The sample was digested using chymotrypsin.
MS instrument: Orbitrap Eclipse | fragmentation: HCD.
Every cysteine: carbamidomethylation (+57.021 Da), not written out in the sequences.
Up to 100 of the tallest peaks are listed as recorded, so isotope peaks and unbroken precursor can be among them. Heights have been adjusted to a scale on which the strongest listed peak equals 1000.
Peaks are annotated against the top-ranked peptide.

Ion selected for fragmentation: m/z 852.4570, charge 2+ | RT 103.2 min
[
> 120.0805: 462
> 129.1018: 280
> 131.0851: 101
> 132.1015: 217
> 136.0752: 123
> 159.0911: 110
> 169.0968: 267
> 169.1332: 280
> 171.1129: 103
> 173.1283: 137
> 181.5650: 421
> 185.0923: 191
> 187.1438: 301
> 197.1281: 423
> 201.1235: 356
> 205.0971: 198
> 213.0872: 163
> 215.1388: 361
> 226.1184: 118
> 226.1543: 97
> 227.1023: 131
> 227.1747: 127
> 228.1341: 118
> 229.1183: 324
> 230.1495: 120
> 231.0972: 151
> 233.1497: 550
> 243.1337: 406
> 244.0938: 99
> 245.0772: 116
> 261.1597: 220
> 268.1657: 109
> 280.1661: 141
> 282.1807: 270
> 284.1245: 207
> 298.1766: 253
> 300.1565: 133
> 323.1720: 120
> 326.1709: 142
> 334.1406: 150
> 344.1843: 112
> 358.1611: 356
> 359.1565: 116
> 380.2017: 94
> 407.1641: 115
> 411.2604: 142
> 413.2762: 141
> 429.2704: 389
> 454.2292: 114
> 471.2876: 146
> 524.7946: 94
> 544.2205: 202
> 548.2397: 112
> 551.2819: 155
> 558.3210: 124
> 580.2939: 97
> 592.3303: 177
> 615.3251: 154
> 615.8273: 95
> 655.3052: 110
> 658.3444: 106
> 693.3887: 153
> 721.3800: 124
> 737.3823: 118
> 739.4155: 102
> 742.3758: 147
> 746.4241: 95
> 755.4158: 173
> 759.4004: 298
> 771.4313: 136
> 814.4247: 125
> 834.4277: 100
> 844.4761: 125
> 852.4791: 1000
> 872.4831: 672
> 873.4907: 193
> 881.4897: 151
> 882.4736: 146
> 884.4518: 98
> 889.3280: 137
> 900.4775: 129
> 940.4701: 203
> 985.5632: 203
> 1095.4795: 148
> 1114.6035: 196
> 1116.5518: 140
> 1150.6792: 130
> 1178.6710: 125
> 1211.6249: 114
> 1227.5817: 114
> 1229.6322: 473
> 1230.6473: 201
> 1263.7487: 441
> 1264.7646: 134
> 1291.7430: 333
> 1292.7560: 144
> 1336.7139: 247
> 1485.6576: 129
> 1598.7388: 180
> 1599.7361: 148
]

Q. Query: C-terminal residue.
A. L/I, that is, leucine or isoleucine.

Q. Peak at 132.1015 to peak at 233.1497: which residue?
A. The gap is 101.0482, which matches threonine (T), residue mass 101.0477.

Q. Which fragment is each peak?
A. 132.10: y1; 233.15: y2; 215.14: b2; 558.32: b5; 759.40: b7; 380.20: b7^2; 872.48: b8; 985.56: b9; 1114.60: b10; 1229.63: b11; 615.33: b11^2; 344.18: y3-H2O; 814.42: y7-H2O; 197.13: b2-H2O; 298.18: b3-H2O; 742.38: b7-NH3; 1211.62: b11-H2O; 187.14: a2; 358.16: int LED; 615.83: b11^2 M+1; 873.49: b8 M+1

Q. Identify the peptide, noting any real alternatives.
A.
1) ITTKNSNILEDLETL [almost certain]

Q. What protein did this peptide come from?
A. Coatomer subunit delta (ARCN1, P48444), residues 69 to 83.

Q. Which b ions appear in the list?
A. b2, b5, b7, b8, b9, b10 and b11.

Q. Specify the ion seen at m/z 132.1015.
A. Peak m/z 132.1015 -> y1: the last residue (L), charge 1+.